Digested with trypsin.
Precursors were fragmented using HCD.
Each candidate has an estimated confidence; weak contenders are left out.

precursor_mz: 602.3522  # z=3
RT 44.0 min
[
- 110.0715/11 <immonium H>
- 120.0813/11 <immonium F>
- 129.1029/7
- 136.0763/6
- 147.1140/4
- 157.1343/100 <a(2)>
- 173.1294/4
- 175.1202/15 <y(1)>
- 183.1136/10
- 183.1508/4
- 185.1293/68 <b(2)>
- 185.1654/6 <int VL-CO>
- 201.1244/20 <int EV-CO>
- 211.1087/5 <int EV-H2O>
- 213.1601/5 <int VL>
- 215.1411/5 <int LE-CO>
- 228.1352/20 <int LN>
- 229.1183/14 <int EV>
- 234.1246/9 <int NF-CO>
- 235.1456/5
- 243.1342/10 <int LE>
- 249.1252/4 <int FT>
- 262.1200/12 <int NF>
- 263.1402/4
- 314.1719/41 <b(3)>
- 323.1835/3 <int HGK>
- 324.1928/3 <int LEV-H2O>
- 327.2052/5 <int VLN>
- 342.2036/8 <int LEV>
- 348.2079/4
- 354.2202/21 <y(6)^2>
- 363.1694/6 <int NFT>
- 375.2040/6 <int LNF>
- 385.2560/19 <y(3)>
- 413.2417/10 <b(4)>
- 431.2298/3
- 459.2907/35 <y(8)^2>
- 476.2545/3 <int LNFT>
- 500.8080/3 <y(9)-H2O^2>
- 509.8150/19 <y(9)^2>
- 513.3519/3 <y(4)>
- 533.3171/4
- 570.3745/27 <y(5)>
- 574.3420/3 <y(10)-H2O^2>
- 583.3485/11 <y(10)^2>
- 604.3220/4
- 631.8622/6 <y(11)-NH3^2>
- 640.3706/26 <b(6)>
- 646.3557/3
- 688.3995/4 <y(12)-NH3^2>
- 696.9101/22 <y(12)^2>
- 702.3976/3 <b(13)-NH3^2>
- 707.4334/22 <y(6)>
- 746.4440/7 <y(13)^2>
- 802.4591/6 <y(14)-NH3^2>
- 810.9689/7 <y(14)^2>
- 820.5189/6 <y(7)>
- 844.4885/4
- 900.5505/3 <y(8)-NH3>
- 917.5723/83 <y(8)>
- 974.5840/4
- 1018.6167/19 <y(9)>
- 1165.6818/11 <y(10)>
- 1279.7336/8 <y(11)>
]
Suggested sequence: ALEVLNFTPLHGKPIR (99%)
Mods: none
Mass error: -0.6 ppm
Share of listed intensity explained: 92%
Cleavages seen: 13 of 15
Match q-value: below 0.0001